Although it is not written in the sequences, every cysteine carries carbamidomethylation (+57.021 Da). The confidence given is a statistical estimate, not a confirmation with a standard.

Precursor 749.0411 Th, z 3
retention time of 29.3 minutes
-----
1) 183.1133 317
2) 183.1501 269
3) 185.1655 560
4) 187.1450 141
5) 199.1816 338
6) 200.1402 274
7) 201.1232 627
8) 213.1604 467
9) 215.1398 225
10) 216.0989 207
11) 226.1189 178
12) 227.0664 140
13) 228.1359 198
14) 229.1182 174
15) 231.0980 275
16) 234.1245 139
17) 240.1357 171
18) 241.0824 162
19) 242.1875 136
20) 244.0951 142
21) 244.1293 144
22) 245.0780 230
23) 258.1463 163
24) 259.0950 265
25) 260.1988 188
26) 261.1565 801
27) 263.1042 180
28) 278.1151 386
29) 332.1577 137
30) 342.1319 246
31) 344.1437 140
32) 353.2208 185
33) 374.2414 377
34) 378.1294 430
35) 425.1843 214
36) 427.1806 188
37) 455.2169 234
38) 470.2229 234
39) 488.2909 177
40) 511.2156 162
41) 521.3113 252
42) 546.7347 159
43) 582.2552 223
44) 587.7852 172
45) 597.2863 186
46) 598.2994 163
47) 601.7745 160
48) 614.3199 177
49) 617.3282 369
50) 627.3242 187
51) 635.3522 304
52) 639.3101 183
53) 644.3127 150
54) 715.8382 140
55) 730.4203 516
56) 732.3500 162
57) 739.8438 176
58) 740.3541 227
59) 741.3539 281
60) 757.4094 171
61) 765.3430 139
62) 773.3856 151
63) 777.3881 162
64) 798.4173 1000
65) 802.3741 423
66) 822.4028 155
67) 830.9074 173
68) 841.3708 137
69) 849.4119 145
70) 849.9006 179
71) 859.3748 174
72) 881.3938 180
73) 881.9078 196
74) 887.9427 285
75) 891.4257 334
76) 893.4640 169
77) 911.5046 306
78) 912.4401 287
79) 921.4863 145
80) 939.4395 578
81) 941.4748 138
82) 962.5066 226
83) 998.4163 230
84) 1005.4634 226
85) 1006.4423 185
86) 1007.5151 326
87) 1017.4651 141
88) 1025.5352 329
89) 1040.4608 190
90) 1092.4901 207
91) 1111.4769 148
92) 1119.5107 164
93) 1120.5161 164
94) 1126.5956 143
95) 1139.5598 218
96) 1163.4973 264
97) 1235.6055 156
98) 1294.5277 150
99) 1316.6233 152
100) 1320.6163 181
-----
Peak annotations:
- y6, 798.42
- y2, 261.16
- y3, 374.24
- b7, 891.43
- y7, 911.50
- y5, 635.35
- y4, 521.31
- b8, 1005.46
- int YNF, 425.18
- b5-NH3, 597.29
- b3-H2O, 353.22
- b5, 614.32
- b9+i, 1120.52
- b9, 1119.51
- b6, 777.39
- b10-H2O²⁺, 601.77
- y2-NH3, 244.13
- y9, 1126.60
- b12-NH3²⁺, 715.84
- b2, 242.19
Candidate: KLEENYNNNTNIYNFINK - 0.90
Mods: none
Molecular formula: C99H149N27O33
Calculated monoisotopic mass: 2244.0811 Da
Precursor mass error: +9.1 ppm
Backbone bonds with an ion: 12 of 17
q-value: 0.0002
Observed mass: 2244.101 Da

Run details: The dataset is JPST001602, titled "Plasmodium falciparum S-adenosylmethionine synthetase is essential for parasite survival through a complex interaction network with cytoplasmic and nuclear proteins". Sample details: organism: Plasmodium falciparum; strain: NF54; extract: streptavidin pull-down of biotinylated proteins; method: nanoLC-MS/MS Orbitrap Exploris 480 DDA positive mode. The digestion used trypsin. How were the ions fragmented? By HCD.